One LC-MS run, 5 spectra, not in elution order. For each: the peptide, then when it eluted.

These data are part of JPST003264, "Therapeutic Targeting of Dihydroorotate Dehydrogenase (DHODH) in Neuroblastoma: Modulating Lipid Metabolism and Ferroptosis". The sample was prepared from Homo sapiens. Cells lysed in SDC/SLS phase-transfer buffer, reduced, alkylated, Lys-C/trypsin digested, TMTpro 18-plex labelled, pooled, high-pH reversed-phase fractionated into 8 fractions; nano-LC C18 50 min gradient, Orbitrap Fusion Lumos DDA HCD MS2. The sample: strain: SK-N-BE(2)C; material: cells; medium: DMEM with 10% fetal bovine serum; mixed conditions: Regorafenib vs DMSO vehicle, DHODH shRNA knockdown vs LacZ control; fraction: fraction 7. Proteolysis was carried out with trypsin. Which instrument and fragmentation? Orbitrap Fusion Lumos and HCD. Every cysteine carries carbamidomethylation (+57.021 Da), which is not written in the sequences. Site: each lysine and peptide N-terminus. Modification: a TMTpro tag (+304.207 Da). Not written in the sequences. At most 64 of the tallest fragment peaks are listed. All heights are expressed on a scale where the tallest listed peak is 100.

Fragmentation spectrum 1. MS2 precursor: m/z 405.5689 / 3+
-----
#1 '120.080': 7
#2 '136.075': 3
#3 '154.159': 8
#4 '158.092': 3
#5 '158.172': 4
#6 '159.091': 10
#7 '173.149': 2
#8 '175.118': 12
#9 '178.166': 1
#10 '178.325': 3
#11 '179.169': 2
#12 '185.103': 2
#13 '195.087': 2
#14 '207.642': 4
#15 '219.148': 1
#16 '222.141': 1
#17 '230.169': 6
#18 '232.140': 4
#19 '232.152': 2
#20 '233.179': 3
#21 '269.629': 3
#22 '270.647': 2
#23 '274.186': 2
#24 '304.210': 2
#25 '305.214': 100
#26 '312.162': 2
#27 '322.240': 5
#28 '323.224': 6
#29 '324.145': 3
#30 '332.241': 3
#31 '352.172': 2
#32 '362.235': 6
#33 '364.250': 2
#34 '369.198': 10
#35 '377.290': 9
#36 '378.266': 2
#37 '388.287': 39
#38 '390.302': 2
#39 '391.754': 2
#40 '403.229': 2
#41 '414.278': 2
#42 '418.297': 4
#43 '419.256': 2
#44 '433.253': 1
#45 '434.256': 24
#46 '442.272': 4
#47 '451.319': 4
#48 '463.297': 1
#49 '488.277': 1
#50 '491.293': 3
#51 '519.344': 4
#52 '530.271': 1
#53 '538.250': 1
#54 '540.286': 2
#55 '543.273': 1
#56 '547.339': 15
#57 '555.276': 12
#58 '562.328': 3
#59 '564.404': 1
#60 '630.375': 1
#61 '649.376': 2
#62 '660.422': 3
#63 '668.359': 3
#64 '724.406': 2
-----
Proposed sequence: EIIWHGR (probable); or EILWGHR (outside chance)
Fragment annotation under the best match:
-----
#1 '120.080': 7 [n/a]
#2 '136.075': 3 [n/a]
#3 '154.159': 8 [n/a]
#4 '158.092': 3 [y1-NH3+]
#5 '158.172': 4 [n/a]
#6 '159.091': 10 [Imm-W]
#7 '173.149': 2 [n/a]
#8 '175.118': 12 [y1+]
#9 '178.166': 1 [n/a]
#10 '178.325': 3 [n/a]
#11 '179.169': 2 [n/a]
#12 '185.103': 2 [y3++]
#13 '195.087': 2 [n/a]
#14 '207.642': 4 [n/a]
#15 '219.148': 1 [n/a]
#16 '222.141': 1 [n/a]
#17 '230.169': 6 [n/a]
#18 '232.140': 4 [y2+]
#19 '232.152': 2 [n/a]
#20 '233.179': 3 [n/a]
#21 '269.629': 3 [y4-NH3++]
#22 '270.647': 2 [n/a]
#23 '274.186': 2 [n/a]
#24 '304.210': 2 [n/a]
#25 '305.214': 100 [cleaved tag]
#26 '312.162': 2 [n/a]
#27 '322.240': 5 [n/a]
#28 '323.224': 6 [n/a]
#29 '324.145': 3 [n/a]
#30 '332.241': 3 [n/a]
#31 '352.172': 2 [y3-NH3+]
#32 '362.235': 6 [n/a]
#33 '364.250': 2 [n/a]
#34 '369.198': 10 [y3+]
#35 '377.290': 9 [n/a]
#36 '378.266': 2 [n/a]
#37 '388.287': 39 [n/a]
#38 '390.302': 2 [n/a]
#39 '391.754': 2 [n/a]
#40 '403.229': 2 [n/a]
#41 '414.278': 2 [n/a]
#42 '418.297': 4 [n/a]
#43 '419.256': 2 [n/a]
#44 '433.253': 1 [n/a]
#45 '434.256': 24 [b1+]
#46 '442.272': 4 [n/a]
#47 '451.319': 4 [n/a]
#48 '463.297': 1 [n/a]
#49 '488.277': 1 [n/a]
#50 '491.293': 3 [n/a]
#51 '519.344': 4 [a2+]
#52 '530.271': 1 [n/a]
#53 '538.250': 1 [y4-NH3+]
#54 '540.286': 2 [n/a]
#55 '543.273': 1 [n/a]
#56 '547.339': 15 [b2+]
#57 '555.276': 12 [y4+]
#58 '562.328': 3 [n/a]
#59 '564.404': 1 [n/a]
#60 '630.375': 1 [n/a]
#61 '649.376': 2 [n/a]
#62 '660.422': 3 [b3+]
#63 '668.359': 3 [y5+]
#64 '724.406': 2 [n/a]
-----
RT: 39.8 min

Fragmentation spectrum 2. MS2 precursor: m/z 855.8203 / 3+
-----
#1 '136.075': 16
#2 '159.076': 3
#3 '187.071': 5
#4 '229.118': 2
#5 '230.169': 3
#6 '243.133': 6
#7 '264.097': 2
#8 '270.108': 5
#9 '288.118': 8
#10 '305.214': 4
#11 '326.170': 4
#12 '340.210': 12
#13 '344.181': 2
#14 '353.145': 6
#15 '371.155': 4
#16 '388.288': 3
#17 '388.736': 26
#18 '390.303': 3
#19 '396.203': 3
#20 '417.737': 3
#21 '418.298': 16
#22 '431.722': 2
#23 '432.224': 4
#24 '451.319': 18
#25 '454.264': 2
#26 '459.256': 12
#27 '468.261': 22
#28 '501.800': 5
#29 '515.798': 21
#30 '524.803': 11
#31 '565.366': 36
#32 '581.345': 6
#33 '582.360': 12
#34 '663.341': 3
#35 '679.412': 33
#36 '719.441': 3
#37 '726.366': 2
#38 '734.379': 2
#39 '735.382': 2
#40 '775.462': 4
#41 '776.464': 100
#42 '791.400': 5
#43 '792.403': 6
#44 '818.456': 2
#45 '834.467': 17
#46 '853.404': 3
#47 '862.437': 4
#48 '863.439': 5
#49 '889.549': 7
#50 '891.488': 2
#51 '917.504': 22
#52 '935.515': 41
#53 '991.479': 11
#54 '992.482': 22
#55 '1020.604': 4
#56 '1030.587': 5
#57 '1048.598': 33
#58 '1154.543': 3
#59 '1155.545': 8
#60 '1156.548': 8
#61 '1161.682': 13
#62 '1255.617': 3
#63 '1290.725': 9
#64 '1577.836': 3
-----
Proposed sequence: IFPGDTILETGEVIPPMK (secure)
Fragment annotation:
-----
#1 '136.075': 16 [n/a]
#2 '159.076': 3 [int(TG)]
#3 '187.071': 5 [int(GE)]
#4 '229.118': 2 [int(EV)]
#5 '230.169': 3 [n/a]
#6 '243.133': 6 [int(LE)]
#7 '264.097': 2 [n/a]
#8 '270.108': 5 [int(PGD)]
#9 '288.118': 8 [int(ETG)]
#10 '305.214': 4 [cleaved tag]
#11 '326.170': 4 [int(LET-H2O)]
#12 '340.210': 12 [y3++]
#13 '344.181': 2 [int(LET)]
#14 '353.145': 6 [n/a]
#15 '371.155': 4 [int(PGDT)]
#16 '388.288': 3 [n/a]
#17 '388.736': 26 [y4++]
#18 '390.303': 3 [a1+]
#19 '396.203': 3 [n/a]
#20 '417.737': 3 [n/a]
#21 '418.298': 16 [b1+]
#22 '431.722': 2 [n/a]
#23 '432.224': 4 [n/a]
#24 '451.319': 18 [y1+]
#25 '454.264': 2 [n/a]
#26 '459.256': 12 [n/a]
#27 '468.261': 22 [n/a]
#28 '501.800': 5 [n/a]
#29 '515.798': 21 [n/a]
#30 '524.803': 11 [n/a]
#31 '565.366': 36 [b2+]
#32 '581.345': 6 [n/a]
#33 '582.360': 12 [y2+]
#34 '663.341': 3 [n/a]
#35 '679.412': 33 [y3+]
#36 '719.441': 3 [b4+]
#37 '726.366': 2 [n/a]
#38 '734.379': 2 [n/a]
#39 '735.382': 2 [n/a]
#40 '775.462': 4 [n/a]
#41 '776.464': 100 [y4+]
#42 '791.400': 5 [n/a]
#43 '792.403': 6 [n/a]
#44 '818.456': 2 [n/a]
#45 '834.467': 17 [b5+]
#46 '853.404': 3 [n/a]
#47 '862.437': 4 [n/a]
#48 '863.439': 5 [n/a]
#49 '889.549': 7 [y5+]
#50 '891.488': 2 [n/a]
#51 '917.504': 22 [b6-H2O+]
#52 '935.515': 41 [b6+]
#53 '991.479': 11 [n/a]
#54 '992.482': 22 [n/a]
#55 '1020.604': 4 [a7+]
#56 '1030.587': 5 [b7-H2O+]
#57 '1048.598': 33 [b7+]
#58 '1154.543': 3 [n/a]
#59 '1155.545': 8 [n/a]
#60 '1156.548': 8 [n/a]
#61 '1161.682': 13 [b8+]
#62 '1255.617': 3 [n/a]
#63 '1290.725': 9 [b9+]
#64 '1577.836': 3 [b12+]
-----
RT: 64.4 min

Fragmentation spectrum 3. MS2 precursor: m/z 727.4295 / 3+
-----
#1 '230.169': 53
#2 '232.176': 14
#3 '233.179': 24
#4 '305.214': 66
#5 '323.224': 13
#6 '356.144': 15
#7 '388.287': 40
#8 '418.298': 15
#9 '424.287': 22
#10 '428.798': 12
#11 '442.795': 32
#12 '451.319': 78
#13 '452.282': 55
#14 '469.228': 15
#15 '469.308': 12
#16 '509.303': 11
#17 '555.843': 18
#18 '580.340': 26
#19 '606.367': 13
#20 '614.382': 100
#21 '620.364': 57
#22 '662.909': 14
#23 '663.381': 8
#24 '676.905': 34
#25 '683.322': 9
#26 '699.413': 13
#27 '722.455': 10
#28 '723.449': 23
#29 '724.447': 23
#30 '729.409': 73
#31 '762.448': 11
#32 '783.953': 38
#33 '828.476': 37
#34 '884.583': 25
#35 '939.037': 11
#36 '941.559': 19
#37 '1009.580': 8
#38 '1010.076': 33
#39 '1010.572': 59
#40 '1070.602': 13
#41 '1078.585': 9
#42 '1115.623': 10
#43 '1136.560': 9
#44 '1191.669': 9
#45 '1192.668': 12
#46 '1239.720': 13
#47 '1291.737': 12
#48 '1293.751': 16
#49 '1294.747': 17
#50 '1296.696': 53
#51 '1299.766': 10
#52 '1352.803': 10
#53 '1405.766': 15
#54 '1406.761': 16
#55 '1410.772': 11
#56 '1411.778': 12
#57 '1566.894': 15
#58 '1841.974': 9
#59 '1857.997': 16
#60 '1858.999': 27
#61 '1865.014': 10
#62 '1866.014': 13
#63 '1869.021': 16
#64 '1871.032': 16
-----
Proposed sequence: FKPEELVDYK (secure)
Fragment annotation:
-----
#1 '230.169': 53 [n/a]
#2 '232.176': 14 [n/a]
#3 '233.179': 24 [n/a]
#4 '305.214': 66 [cleaved tag]
#5 '323.224': 13 [n/a]
#6 '356.144': 15 [int(PEE)]
#7 '388.287': 40 [n/a]
#8 '418.298': 15 [n/a]
#9 '424.287': 22 [a1+]
#10 '428.798': 12 [n/a]
#11 '442.795': 32 [b2++]
#12 '451.319': 78 [y1+]
#13 '452.282': 55 [b1+]
#14 '469.228': 15 [int(PEEL)]
#15 '469.308': 12 [n/a]
#16 '509.303': 11 [n/a]
#17 '555.843': 18 [b4++]
#18 '580.340': 26 [n/a]
#19 '606.367': 13 [n/a]
#20 '614.382': 100 [y2+]
#21 '620.364': 57 [b5++]
#22 '662.909': 14 [n/a]
#23 '663.381': 8 [n/a]
#24 '676.905': 34 [b6++]
#25 '683.322': 9 [int(PEELVD)]
#26 '699.413': 13 [n/a]
#27 '722.455': 10 [n/a]
#28 '723.449': 23 [n/a]
#29 '724.447': 23 [n/a]
#30 '729.409': 73 [y3+]
#31 '762.448': 11 [n/a]
#32 '783.953': 38 [b8++]
#33 '828.476': 37 [y4+]
#34 '884.583': 25 [b2+]
#35 '939.037': 11 [n/a]
#36 '941.559': 19 [y5+]
#37 '1009.580': 8 [n/a]
#38 '1010.076': 33 [n/a]
#39 '1010.572': 59 [n/a]
#40 '1070.602': 13 [y6+]
#41 '1078.585': 9 [n/a]
#42 '1115.623': 10 [n/a]
#43 '1136.560': 9 [n/a]
#44 '1191.669': 9 [n/a]
#45 '1192.668': 12 [n/a]
#46 '1239.720': 13 [b5+]
#47 '1291.737': 12 [n/a]
#48 '1293.751': 16 [n/a]
#49 '1294.747': 17 [n/a]
#50 '1296.696': 53 [y8+]
#51 '1299.766': 10 [n/a]
#52 '1352.803': 10 [b6+]
#53 '1405.766': 15 [n/a]
#54 '1406.761': 16 [n/a]
#55 '1410.772': 11 [n/a]
#56 '1411.778': 12 [n/a]
#57 '1566.894': 15 [b8+]
#58 '1841.974': 9 [n/a]
#59 '1857.997': 16 [n/a]
#60 '1858.999': 27 [n/a]
#61 '1865.014': 10 [n/a]
#62 '1866.014': 13 [n/a]
#63 '1869.021': 16 [n/a]
#64 '1871.032': 16 [n/a]
-----
RT: 55.3 min

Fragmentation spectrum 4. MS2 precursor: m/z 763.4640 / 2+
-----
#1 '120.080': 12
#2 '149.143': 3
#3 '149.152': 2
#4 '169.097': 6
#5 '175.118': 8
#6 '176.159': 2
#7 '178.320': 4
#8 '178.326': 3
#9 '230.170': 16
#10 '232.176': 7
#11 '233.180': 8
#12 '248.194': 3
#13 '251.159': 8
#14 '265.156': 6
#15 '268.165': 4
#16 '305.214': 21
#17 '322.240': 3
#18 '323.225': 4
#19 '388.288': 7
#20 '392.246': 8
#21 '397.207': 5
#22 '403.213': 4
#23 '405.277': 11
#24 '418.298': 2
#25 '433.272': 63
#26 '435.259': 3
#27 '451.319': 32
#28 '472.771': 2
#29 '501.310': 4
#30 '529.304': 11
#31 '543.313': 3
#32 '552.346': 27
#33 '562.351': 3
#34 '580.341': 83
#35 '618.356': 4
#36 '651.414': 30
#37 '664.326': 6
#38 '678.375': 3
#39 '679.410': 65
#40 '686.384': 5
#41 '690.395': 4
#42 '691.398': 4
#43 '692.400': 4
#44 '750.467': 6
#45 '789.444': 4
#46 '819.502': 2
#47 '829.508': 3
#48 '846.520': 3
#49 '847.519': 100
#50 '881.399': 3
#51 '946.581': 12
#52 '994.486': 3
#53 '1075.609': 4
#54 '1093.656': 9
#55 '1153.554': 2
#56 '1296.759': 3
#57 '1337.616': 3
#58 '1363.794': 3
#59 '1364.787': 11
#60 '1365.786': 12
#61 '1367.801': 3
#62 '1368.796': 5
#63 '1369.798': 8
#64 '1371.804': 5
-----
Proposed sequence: QFVPAVEK (secure)
Fragment annotation:
-----
#1 '120.080': 12 [Imm-F]
#2 '149.143': 3 [n/a]
#3 '149.152': 2 [n/a]
#4 '169.097': 6 [int(PA)]
#5 '175.118': 8 [n/a]
#6 '176.159': 2 [n/a]
#7 '178.320': 4 [n/a]
#8 '178.326': 3 [n/a]
#9 '230.170': 16 [n/a]
#10 '232.176': 7 [n/a]
#11 '233.180': 8 [n/a]
#12 '248.194': 3 [n/a]
#13 '251.159': 8 [n/a]
#14 '265.156': 6 [n/a]
#15 '268.165': 4 [int(VPA)]
#16 '305.214': 21 [cleaved tag]
#17 '322.240': 3 [n/a]
#18 '323.225': 4 [n/a]
#19 '388.288': 7 [n/a]
#20 '392.246': 8 [n/a]
#21 '397.207': 5 [int(PAVE)]
#22 '403.213': 4 [n/a]
#23 '405.277': 11 [a1+]
#24 '418.298': 2 [n/a]
#25 '433.272': 63 [b1+]
#26 '435.259': 3 [n/a]
#27 '451.319': 32 [y1+]
#28 '472.771': 2 [n/a]
#29 '501.310': 4 [n/a]
#30 '529.304': 11 [n/a]
#31 '543.313': 3 [n/a]
#32 '552.346': 27 [a2+]
#33 '562.351': 3 [y2-H2O+]
#34 '580.341': 83 [b2+]
#35 '618.356': 4 [n/a]
#36 '651.414': 30 [a3+]
#37 '664.326': 6 [n/a]
#38 '678.375': 3 [n/a]
#39 '679.410': 65 [b3+]
#40 '686.384': 5 [n/a]
#41 '690.395': 4 [n/a]
#42 '691.398': 4 [n/a]
#43 '692.400': 4 [n/a]
#44 '750.467': 6 [y4+]
#45 '789.444': 4 [n/a]
#46 '819.502': 2 [n/a]
#47 '829.508': 3 [y5-H2O+]
#48 '846.520': 3 [n/a]
#49 '847.519': 100 [y5+]
#50 '881.399': 3 [n/a]
#51 '946.581': 12 [n/a]
#52 '994.486': 3 [n/a]
#53 '1075.609': 4 [b7+]
#54 '1093.656': 9 [y7+]
#55 '1153.554': 2 [n/a]
#56 '1296.759': 3 [n/a]
#57 '1337.616': 3 [n/a]
#58 '1363.794': 3 [n/a]
#59 '1364.787': 11 [n/a]
#60 '1365.786': 12 [n/a]
#61 '1367.801': 3 [n/a]
#62 '1368.796': 5 [n/a]
#63 '1369.798': 8 [n/a]
#64 '1371.804': 5 [n/a]
-----
RT: 49.5 min

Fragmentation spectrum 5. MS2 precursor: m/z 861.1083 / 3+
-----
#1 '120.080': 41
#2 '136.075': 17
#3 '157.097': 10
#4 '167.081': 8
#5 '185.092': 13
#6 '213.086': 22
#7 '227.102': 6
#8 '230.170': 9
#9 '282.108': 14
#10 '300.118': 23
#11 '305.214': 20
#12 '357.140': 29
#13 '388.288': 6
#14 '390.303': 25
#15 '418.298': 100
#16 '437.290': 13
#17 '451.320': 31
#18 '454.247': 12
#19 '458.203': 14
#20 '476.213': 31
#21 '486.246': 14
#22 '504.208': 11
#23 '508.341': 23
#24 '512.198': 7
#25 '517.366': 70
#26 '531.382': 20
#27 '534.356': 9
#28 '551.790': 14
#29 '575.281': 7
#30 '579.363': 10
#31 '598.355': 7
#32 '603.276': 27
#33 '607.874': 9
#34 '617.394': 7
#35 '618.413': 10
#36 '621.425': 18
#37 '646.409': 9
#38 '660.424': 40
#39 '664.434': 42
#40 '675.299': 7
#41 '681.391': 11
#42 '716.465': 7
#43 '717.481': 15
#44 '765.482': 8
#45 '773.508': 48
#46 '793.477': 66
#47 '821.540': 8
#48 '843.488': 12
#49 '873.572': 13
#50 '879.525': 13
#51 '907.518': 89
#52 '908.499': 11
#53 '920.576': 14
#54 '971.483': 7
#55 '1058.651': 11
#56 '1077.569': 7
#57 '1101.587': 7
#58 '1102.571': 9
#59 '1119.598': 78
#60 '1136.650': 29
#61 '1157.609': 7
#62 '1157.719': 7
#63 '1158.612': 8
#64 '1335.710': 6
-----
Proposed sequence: LLELFTDLSCNPEM(ox)M(ox)K (secure)
Fragment annotation:
-----
#1 '120.080': 41 [Imm-F]
#2 '136.075': 17 [n/a]
#3 '157.097': 10 [n/a]
#4 '167.081': 8 [n/a]
#5 '185.092': 13 [n/a]
#6 '213.086': 22 [n/a]
#7 '227.102': 6 [n/a]
#8 '230.170': 9 [n/a]
#9 '282.108': 14 [n/a]
#10 '300.118': 23 [n/a]
#11 '305.214': 20 [cleaved tag]
#12 '357.140': 29 [n/a]
#13 '388.288': 6 [n/a]
#14 '390.303': 25 [a1+]
#15 '418.298': 100 [b1+]
#16 '437.290': 13 [n/a]
#17 '451.320': 31 [y1+]
#18 '454.247': 12 [y5-CH4SO++]
#19 '458.203': 14 [n/a]
#20 '476.213': 31 [n/a]
#21 '486.246': 14 [y5++]
#22 '504.208': 11 [n/a]
#23 '508.341': 23 [n/a]
#24 '512.198': 7 [n/a]
#25 '517.366': 70 [n/a]
#26 '531.382': 20 [b2+]
#27 '534.356': 9 [y2-CH4SO+]
#28 '551.790': 14 [n/a]
#29 '575.281': 7 [n/a]
#30 '579.363': 10 [n/a]
#31 '598.355': 7 [y2+]
#32 '603.276': 27 [n/a]
#33 '607.874': 9 [n/a]
#34 '617.394': 7 [n/a]
#35 '618.413': 10 [n/a]
#36 '621.425': 18 [n/a]
#37 '646.409': 9 [n/a]
#38 '660.424': 40 [b3+]
#39 '664.434': 42 [n/a]
#40 '675.299': 7 [n/a]
#41 '681.391': 11 [y3-CH4SO+]
#42 '716.465': 7 [n/a]
#43 '717.481': 15 [n/a]
#44 '765.482': 8 [n/a]
#45 '773.508': 48 [b4+]
#46 '793.477': 66 [n/a]
#47 '821.540': 8 [n/a]
#48 '843.488': 12 [n/a]
#49 '873.572': 13 [n/a]
#50 '879.525': 13 [n/a]
#51 '907.518': 89 [n/a]
#52 '908.499': 11 [n/a]
#53 '920.576': 14 [b5+]
#54 '971.483': 7 [y5+]
#55 '1058.651': 11 [n/a]
#56 '1077.569': 7 [n/a]
#57 '1101.587': 7 [n/a]
#58 '1102.571': 9 [n/a]
#59 '1119.598': 78 [n/a]
#60 '1136.650': 29 [b7+]
#61 '1157.609': 7 [n/a]
#62 '1157.719': 7 [n/a]
#63 '1158.612': 8 [n/a]
#64 '1335.710': 6 [n/a]
-----
RT: 65.7 min